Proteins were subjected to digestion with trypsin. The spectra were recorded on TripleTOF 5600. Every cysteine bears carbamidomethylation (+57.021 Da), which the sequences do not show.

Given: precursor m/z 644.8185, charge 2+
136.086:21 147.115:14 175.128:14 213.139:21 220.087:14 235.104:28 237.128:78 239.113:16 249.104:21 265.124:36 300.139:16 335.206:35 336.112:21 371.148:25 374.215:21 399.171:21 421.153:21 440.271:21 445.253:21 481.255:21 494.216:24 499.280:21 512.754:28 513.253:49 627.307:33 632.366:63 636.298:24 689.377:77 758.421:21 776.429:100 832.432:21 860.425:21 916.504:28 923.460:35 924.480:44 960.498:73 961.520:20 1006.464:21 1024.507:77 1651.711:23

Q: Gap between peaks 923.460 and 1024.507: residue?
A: Observed difference: 101.047. Matching residue: threonine (T). Residue mass: 101.048.

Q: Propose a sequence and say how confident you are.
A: TYTM(+15.99)SGPSITSK
Confidence: 99%
Also possible: none

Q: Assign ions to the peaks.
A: 776.429 -> y8 | 237.128 -> a2 | 689.377 -> y7 | 1024.507 -> y10 | 632.366 -> y6 | 265.124 -> b2 | 923.460 -> y9 | 512.754 -> y10(2+) | 636.298 -> p-17(2+) | 758.421 -> y8-18 | 147.115 -> y1

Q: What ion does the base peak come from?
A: The signal at m/z 776.429 is annotated y8: the last 8 residues (SGPSITSK), charge 1+.